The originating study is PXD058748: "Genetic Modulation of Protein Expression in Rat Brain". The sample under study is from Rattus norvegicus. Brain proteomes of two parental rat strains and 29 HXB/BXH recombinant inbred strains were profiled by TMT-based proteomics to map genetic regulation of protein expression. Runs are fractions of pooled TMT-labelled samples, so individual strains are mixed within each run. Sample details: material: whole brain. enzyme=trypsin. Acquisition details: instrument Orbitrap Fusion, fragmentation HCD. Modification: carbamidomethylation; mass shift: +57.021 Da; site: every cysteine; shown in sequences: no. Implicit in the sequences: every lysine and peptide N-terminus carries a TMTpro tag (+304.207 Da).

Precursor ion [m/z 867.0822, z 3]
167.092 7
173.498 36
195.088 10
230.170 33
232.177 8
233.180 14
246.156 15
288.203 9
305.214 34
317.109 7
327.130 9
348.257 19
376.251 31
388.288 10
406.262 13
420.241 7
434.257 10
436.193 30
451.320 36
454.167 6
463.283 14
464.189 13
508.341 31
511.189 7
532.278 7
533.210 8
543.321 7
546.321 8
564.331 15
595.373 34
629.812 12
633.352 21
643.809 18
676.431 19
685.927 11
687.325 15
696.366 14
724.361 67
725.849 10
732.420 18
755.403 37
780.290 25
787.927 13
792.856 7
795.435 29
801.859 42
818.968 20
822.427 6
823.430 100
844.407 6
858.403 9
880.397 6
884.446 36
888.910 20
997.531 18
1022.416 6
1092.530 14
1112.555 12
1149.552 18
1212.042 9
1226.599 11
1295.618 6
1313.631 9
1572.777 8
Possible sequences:
1) ASTCVPGDGHSNDIECSGK 99%
Chemical formula: C93[13C]14H173N27[15N]4O39S2 | Precursor error: -2.0 ppm | Intensity explained: 67% | Bonds covered: 16 of 18 | Protein's organism: Rattus norvegicus | Precursor neutral mass: 2598.225 Da
Interpreted peaks:
167.092 7 GH-CO internal
173.498 36 ?
195.088 10 GH internal
230.170 33 ?
232.177 8 ?
233.180 14 ?
246.156 15 ?
288.203 9 ?
305.214 34 intact tag
317.109 7 SND internal
327.130 9 PGDG internal
348.257 19 a1
376.251 31 b1
388.288 10 ?
406.262 13 ?
420.241 7 ?
434.257 10 ?
436.193 30 ?
451.320 36 y1
454.167 6 HSND internal
463.283 14 b2
464.189 13 PGDGH internal
508.341 31 y2
511.189 7 ?
532.278 7 ?
533.210 8 ?
543.321 7 ?
546.321 8 b3-H2O
564.331 15 b3
595.373 34 y3
629.812 12 ?
633.352 21 ?
643.809 18 b10++
676.431 19 ?
685.927 11 ?
687.325 15 b11++
696.366 14 a4
724.361 67 b4
725.849 10 y10++
732.420 18 ?
755.403 37 y4
780.290 25 ?
787.927 13 ?
792.856 7 b13-H2O++
795.435 29 a5
801.859 42 b13++
818.968 20 ?
822.427 6 ?
823.430 100 b5
844.407 6 ?
858.403 9 b14++
880.397 6 y14-NH3++
884.446 36 y5
888.910 20 y14++
997.531 18 y6
1022.416 6 ?
1092.530 14 b8
1112.555 12 y7
1149.552 18 b9
1212.042 9 ?
1226.599 11 y8
1295.618 6 y9-H2O
1313.631 9 y9
1572.777 8 ?